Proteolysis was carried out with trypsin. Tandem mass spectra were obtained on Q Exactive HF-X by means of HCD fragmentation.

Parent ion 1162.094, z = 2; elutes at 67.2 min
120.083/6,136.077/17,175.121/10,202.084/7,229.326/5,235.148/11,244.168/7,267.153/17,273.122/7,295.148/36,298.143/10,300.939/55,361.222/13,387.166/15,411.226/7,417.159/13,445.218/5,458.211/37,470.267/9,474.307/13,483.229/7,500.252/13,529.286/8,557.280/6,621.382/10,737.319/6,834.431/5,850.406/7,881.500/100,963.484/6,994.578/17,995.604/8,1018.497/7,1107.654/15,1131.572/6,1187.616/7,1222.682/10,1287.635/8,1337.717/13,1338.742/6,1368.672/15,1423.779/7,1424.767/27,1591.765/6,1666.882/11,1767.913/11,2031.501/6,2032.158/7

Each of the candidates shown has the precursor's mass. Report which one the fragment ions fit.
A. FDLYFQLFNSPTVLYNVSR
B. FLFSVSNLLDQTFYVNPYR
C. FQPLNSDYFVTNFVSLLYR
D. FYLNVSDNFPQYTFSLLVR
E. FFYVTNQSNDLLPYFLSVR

Answer: E
How many b and y ions match? 2 for A, 1 for B, 1 for C, 1 for D and 12 for E.

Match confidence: 90%
Fragment ions: 175.121 is y1, 361.222 is y3, 474.307 is y4, 621.382 is y5, 881.500 is y7, 994.578 is y8, 1107.654 is y9, 1222.682 is y10, 1423.779 is y12, 295.148 is b2, 458.211 is b3, 557.280 is b4, 267.153 is a2, 529.286 is a4, 202.084 is int(SN), 120.083 is immonium F, 136.077 is immonium Y